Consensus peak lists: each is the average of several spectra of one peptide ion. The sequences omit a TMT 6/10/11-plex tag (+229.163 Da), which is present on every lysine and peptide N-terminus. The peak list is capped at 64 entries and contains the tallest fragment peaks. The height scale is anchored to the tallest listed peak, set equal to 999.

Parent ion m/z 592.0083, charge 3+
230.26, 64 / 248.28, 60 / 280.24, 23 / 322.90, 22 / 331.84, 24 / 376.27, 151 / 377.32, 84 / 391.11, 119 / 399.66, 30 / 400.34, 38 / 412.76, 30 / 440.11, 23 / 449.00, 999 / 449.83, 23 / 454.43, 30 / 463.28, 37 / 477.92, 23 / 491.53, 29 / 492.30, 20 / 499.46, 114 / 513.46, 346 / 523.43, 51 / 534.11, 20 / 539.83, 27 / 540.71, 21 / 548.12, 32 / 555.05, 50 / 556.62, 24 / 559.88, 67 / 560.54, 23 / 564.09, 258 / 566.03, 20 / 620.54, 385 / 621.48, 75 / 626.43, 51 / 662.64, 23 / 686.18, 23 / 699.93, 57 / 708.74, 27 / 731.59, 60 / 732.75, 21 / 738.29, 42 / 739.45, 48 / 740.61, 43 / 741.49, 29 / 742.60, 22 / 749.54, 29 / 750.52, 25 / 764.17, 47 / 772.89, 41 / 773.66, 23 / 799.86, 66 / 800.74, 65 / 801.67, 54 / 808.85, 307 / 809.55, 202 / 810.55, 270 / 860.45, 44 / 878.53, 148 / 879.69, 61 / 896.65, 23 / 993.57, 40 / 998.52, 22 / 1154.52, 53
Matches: {"KGHDEEPFK": "almost certain"}
PTMs: only the fixed ones | Monoisotopic mass: 1773.0030 Da | Backbone bonds with an ion: 7 of 8 | Residues the ladder does not order: K1-G2
Fragment annotation:
376.27  y1
523.43  y2
620.54  y3
749.54  y4
878.53  y5
993.57  y6
566.03  y7²⁺
896.65  b4
449.00  b4²⁺
513.46  b5²⁺
1154.52  b6
699.93  b8²⁺
621.48  y3 M+1
879.69  y5 M+1

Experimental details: Organism: Zea mays. MS2 fragmentation method: CID. Low-resolution MS/MS; allow 0.5 m/z on fragment masses.